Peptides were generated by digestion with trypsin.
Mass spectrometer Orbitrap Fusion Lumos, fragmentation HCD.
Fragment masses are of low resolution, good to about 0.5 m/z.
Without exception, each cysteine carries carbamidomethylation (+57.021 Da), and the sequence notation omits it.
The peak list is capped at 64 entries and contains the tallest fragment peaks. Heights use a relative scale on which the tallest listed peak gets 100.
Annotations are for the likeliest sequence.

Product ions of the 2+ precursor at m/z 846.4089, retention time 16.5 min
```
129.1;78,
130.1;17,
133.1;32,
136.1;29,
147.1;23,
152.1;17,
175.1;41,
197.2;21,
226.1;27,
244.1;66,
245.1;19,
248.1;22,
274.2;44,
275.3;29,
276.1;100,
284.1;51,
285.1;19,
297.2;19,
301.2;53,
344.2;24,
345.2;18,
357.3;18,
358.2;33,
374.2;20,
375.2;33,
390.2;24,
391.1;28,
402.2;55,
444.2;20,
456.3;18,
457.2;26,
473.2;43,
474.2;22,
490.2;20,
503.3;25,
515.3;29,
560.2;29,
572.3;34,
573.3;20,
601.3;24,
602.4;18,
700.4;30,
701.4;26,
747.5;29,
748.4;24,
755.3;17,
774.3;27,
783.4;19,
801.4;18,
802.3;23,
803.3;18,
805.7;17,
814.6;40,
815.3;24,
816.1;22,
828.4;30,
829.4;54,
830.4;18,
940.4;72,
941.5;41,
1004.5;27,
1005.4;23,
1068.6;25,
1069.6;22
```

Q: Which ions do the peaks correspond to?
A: 147.1 = y1 +K | 244.1 = y2 +P | 301.2 = y3 +G | 402.2 = y4 +T | 515.3 = y5 +L | 1004.5 = y10 | 276.1 = b2 +DC | 375.2 = b3 +V | 560.2 = b5 +NA | 129.1 = y1-H2O | 226.1 = y2-H2O | 284.1 = y3-NH3 | 248.1 = a2

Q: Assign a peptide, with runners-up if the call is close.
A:
1. DCVNAKGEGM(+15.99)VLTGPK	99%

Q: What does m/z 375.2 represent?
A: That peak, m/z 375.2, is b3: the first 3 residues (DCV), charge 1+.